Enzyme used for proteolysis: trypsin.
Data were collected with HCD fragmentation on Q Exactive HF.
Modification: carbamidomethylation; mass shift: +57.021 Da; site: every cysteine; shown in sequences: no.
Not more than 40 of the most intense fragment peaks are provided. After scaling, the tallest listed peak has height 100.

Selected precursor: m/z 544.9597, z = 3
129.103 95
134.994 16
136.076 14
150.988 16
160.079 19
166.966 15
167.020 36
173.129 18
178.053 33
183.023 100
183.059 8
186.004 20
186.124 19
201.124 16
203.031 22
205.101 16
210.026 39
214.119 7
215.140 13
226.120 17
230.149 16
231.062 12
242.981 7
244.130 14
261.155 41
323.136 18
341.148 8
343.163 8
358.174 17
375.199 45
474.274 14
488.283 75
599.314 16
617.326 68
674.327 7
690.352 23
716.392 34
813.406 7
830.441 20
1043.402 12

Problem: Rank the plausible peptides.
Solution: MTKLESLNVELNNK (prob. 99%)

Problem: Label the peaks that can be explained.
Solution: y(1)-H2O = 129.103 | a(2) = 205.101 | y(2)-NH3 = 244.130 | y(2) = 261.155 | internal NVE = 343.163 | y(3)-NH3 = 358.174 | y(3) = 375.199 | b(4) = 474.274 | y(4) = 488.283 | y(5)-H2O = 599.314 | y(5) = 617.326 | b(6) = 690.352 | y(6) = 716.392 | y(7)-NH3 = 813.406 | y(7) = 830.441

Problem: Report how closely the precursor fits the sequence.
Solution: Referenced to the computed m/z of 544.9590, the error is +1.2 ppm.

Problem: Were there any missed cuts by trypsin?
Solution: 1 skipped, after K3.

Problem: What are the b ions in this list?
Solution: b4 and b6.